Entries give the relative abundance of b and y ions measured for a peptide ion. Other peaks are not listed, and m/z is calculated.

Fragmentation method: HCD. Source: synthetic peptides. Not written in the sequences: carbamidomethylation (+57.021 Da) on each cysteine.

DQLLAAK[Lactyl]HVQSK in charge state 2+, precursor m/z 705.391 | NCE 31
{244.093, 100} "b2+"
{357.177, 56} "b3+"
{940.521, 52} "y8+"
{1053.605, 32} "y9+"
{869.484, 25} "y7+"
{598.331, 18} "y5+"
{1166.689, 13} "y10+"
{798.447, 11} "y6+"
{234.145, 11} "y2+"
{470.261, 11} "b4+"
{527.306, 10} "y9++"
{461.272, 9} "y4+"
{147.113, 9} "y1+"
{362.203, 8} "y3+"
{583.848, 8} "y10++"
{541.298, 6} "b5+"
{949.510, 4} "b8+"
{470.764, 4} "y8++"
{1048.579, 3} "b9+"
{1176.637, 3} "b10+"
{612.335, 2} "b6+"
{647.878, 2} "y11++"
{632.338, 1} "b11++"
{812.451, 1} "b7+"
{1263.669, 1} "b11+"
{524.793, 1} "b9++"

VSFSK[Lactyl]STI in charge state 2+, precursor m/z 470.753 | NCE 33
{132.102, 100} "y1+"
{187.108, 63} "b2+"
{233.150, 54} "y2+"
{421.208, 16} "b4+"
{334.176, 8} "b3+"
{621.324, 6} "b5+"
{841.430, 5} "y7+"
{320.182, 5} "y3+"
{520.298, 3} "y4+"
{311.166, 3} "b5++"

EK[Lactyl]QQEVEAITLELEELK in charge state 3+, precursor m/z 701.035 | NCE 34
{974.540, 100} "y8+"
{760.409, 65} "y6+"
{715.326, 60} "b5+"
{873.493, 55} "y7+"
{631.366, 40} "y5+"
{943.437, 30} "b7+"
{1014.474, 27} "b8+"
{147.113, 26} "y1+"
{814.394, 26} "b6+"
{518.282, 24} "y4+"
{1087.625, 23} "y9+"
{260.197, 22} "y2+"
{358.167, 20} "b5++"
{472.222, 16} "b7++"
{586.283, 16} "b4+"
{330.166, 15} "b2+"
{389.239, 15} "y3+"
{1158.662, 14} "y10+"
{458.225, 13} "b3+"
{1287.704, 9} "y11+"
{822.441, 9} "y14++"
{407.701, 7} "b6++"
{507.741, 6} "b8++"

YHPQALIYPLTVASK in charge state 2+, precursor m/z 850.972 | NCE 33
{301.130, 100} "b2+"
{1400.815, 38} "y13+"
{715.435, 36} "y7+"
{878.498, 33} "y8+"
{147.113, 22} "y1+"
{991.582, 15} "y9+"
{1175.703, 14} "y11+"
{986.509, 13} "b8+"
{234.145, 11} "y2+"
{1104.666, 10} "y10+"
{505.298, 7} "y5+"
{305.182, 7} "y3+"
{700.911, 7} "y13++"
{710.362, 6} "b6+"
{398.182, 6} "b3+"

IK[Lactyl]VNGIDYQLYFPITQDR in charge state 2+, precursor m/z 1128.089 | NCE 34
{729.389, 100} "y6+"
{314.207, 75} "b2+"
{876.457, 62} "y7+"
{175.119, 60} "y1+"
{1039.521, 49} "y8+"
{1152.605, 49} "y9+"
{1558.754, 43} "y12+"
{1443.727, 37} "y11+"
{1280.663, 21} "y10+"
{1842.902, 20} "y15+"
{1728.859, 20} "y14+"
{1941.970, 17} "y16+"
{413.276, 13} "b3+"
{519.252, 13} "y4+"
{584.340, 11} "b5+"

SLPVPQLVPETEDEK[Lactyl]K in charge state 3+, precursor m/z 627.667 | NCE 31
{1047.484, 100} "y8+"
{524.246, 47} "y8++"
{201.123, 45} "b2+"
{147.113, 21} "y1+"
{347.229, 19} "y2+"
{821.389, 16} "y6+"
{735.440, 15} "b7+"
{298.176, 11} "b3+"
{950.431, 11} "y7+"
{720.341, 10} "y5+"
{591.298, 10} "y4+"
{476.271, 9} "y3+"
{622.356, 7} "b6+"
{397.245, 6} "b4+"
{742.878, 4} "y12++"
{834.508, 4} "b8+"
{573.780, 3} "y9++"
{840.938, 3} "y14++"
{1146.552, 3} "y9+"
{494.297, 2} "b5+"
{1259.637, 2} "y10+"
{1484.748, 1} "y12+"

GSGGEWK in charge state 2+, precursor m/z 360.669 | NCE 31
{576.278, 100} "y5+"
{147.113, 74} "y1+"
{145.061, 70} "b2+"
{333.192, 64} "y2+"
{332.158, 29} "y6++"
{462.235, 21} "y3+"
{202.082, 14} "b3+"
{288.642, 6} "y5++"
{259.104, 5} "b4+"
{574.226, 5} "b6+"
{519.256, 5} "y4+"
{663.310, 3} "y6+"
{388.146, 2} "b5+"
{260.132, 1} "y4++"